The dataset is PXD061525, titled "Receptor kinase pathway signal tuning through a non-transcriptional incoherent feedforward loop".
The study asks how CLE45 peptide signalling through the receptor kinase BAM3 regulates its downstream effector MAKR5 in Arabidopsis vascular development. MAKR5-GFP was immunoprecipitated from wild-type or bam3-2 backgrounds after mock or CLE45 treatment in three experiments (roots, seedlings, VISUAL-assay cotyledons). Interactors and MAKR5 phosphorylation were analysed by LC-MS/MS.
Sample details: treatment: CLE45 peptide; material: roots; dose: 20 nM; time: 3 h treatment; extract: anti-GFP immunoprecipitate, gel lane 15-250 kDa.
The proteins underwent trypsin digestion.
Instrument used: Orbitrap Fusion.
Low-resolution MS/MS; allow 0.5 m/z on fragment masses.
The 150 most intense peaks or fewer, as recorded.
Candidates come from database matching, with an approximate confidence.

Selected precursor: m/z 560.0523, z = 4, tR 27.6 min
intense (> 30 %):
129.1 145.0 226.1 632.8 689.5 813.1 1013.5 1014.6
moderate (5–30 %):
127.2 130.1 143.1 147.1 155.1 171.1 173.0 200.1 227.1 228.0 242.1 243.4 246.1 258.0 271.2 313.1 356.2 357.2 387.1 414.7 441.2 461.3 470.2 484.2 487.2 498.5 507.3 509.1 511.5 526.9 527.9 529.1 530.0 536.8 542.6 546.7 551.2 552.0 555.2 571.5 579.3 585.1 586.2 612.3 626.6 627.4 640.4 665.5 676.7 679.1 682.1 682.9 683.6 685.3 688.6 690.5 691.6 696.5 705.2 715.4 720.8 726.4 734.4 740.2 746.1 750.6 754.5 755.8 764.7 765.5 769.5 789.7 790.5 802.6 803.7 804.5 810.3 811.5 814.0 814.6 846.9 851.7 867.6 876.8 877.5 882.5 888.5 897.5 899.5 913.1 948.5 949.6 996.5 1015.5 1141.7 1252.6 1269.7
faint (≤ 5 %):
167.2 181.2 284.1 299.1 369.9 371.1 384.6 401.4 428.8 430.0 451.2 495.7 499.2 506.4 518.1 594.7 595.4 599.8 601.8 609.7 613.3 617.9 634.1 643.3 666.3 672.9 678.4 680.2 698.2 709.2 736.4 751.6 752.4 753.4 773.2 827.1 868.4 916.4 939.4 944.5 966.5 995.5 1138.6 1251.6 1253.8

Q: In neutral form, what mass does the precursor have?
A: Taking the proton mass 1.00728 off the m/z and then multiplying by 4 gives 2236.180 Da.

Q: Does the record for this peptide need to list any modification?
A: No, there is none to report.

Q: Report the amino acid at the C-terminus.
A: Lysine, K.

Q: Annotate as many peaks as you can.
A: 129.1 y1-H2O, 145.0 a2, 147.1 y1, 155.1 b2-H2O, 173.0 b2, 226.1 b3-H2O, 246.1 y2, 356.2 y3-H2O or b8++, 507.3 y9++, 542.6 y14+++, 585.1 y15+++, 632.8 y17+++, 665.5 y18+++, 689.5 y19+++, 715.4 y6, 802.6 y7, 813.1 y14++, 876.8 y15++, 916.4 y8, 948.5 y17++, 1013.5 y9, 1014.6 y9 M+1, 1141.7 y10, 1269.7 y11

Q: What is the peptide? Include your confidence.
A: ATAVAAKPEEQKPNSNNIQVK
Chance of being right: 99%

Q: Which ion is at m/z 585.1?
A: What appears at m/z 585.1 is y15+++, namely the last 15 residues (KPEEQKPNSNNIQVK), charge 3+.

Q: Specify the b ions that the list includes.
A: b2.